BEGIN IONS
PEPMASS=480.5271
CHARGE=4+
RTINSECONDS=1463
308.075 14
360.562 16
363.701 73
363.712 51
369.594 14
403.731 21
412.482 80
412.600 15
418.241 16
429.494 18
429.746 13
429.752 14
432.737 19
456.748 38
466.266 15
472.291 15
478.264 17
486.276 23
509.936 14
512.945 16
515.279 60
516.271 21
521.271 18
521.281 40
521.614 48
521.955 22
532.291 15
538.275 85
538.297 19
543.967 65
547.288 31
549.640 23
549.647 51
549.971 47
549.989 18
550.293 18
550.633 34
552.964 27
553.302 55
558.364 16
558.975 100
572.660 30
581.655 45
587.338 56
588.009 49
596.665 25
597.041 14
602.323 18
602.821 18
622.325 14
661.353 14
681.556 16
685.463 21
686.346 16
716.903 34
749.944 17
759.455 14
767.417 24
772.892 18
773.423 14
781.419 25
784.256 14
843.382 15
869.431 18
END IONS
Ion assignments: [(363.701, "b7^2+"), (456.748, "b8^2+ +W"), (538.275, "b9^2+ +Y"), (602.323, "b10^2+ +K"), (716.903, "b12^2+ +TK"), (478.264, "b12^3+"), (781.419, "b13^2+ +E"), (521.281, "b13^3+"), (558.975, "b14^3+ +I"), (596.665, "b15^3+ +L"), (772.892, "b13-17^2+"), (521.614, "b13^3+ isotope"), (602.821, "b10^2+ isotope")]
Candidates:
1. GALRRGDWYKTKEILL (99%)
Calculated mass: 1918.0789 Da
Precursor mass error: +0.2 ppm
Bonds covered: 8 of 15
Taxon: Mus musculus
Order taken from the database: G1-D7, T11-K12

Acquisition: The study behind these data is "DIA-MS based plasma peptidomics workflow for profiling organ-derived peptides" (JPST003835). The sample originates from Mus musculus. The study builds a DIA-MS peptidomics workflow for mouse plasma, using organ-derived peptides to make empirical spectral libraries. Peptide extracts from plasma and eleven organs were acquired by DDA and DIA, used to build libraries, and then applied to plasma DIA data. Conditions of this sample: material: kidney; extract: endogenous peptide extract. Protease digestion: not performed. The peptides were measured on timsTOF HT.